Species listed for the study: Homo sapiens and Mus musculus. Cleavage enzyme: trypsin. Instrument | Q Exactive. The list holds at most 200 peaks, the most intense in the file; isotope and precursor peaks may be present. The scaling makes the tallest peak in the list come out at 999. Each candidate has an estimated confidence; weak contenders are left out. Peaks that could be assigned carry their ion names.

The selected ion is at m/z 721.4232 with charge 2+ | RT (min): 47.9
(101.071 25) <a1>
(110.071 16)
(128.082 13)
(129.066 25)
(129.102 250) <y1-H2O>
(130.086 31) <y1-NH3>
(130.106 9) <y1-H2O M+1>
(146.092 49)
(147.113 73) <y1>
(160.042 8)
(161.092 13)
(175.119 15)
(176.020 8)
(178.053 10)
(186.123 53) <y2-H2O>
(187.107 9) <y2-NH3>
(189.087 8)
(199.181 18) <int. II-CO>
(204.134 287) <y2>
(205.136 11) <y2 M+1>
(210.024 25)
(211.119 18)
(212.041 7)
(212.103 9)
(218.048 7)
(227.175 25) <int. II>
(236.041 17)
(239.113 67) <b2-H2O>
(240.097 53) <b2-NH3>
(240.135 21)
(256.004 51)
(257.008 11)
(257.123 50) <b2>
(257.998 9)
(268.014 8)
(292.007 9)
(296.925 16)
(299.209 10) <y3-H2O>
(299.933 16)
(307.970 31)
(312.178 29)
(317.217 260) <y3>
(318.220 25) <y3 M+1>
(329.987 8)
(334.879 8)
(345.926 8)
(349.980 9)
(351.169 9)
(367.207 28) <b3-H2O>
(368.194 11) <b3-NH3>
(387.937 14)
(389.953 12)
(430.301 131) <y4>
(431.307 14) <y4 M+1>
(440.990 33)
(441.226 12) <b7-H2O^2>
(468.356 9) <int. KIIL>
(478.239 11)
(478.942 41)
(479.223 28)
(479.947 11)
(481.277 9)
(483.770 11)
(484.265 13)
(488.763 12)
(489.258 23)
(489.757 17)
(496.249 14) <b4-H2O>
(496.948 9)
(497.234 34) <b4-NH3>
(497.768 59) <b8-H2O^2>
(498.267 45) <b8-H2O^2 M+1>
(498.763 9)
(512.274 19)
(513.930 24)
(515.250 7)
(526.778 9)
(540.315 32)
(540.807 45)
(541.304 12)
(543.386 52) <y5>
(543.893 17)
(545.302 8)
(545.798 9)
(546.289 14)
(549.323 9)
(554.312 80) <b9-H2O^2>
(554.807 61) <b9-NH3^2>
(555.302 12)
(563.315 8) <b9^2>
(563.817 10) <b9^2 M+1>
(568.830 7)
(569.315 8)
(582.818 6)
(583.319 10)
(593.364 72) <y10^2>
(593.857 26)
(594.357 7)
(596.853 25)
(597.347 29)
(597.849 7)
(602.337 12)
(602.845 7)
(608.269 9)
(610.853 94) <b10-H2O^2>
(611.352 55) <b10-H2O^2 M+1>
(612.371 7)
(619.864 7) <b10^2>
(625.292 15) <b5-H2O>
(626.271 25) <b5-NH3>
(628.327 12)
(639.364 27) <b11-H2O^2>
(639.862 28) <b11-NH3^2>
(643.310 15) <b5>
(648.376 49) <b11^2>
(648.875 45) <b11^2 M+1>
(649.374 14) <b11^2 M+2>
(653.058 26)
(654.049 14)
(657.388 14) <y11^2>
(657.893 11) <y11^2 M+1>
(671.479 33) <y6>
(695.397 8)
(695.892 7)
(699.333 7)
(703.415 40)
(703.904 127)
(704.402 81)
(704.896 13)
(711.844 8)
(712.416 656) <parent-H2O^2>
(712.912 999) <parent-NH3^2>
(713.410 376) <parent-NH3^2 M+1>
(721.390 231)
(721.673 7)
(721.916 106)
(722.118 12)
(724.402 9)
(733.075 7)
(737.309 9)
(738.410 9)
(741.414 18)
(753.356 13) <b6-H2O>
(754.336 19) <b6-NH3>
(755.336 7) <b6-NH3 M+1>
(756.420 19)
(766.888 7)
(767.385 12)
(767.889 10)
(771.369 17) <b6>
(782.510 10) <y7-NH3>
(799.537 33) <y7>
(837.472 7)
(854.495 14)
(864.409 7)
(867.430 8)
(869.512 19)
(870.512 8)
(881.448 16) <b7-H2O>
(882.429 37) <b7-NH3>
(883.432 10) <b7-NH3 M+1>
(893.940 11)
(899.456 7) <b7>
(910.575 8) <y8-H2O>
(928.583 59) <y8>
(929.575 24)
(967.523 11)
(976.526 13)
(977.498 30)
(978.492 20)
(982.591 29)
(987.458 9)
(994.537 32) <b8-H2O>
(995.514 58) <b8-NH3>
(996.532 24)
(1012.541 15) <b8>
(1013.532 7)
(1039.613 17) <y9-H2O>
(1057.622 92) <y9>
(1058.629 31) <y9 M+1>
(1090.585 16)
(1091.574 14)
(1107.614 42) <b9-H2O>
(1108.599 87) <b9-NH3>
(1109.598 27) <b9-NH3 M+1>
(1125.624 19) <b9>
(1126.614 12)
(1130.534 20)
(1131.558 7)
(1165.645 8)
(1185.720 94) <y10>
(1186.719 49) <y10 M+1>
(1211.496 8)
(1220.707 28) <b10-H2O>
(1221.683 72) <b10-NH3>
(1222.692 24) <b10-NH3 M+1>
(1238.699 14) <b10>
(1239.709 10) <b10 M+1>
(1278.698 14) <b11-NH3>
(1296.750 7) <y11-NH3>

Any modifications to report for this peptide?
No.

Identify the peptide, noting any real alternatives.
1. QQKEEQKIILGK | 99%

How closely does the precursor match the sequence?
The deviation from the calculated m/z of 721.4223 is +1.3 ppm.

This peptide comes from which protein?
Arginine and glutamate-rich protein 1 (ARGLU1, Q9NWB6, Homo sapiens), residues 247 to 258 (other genes whose proteins hold it: 1).

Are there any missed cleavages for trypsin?
Yes, 2; the enzyme did not cut after K3 and K7.

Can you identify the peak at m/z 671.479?
Identity of m/z 671.479: y6 - the last 6 residues (KIILGK), charge 1+.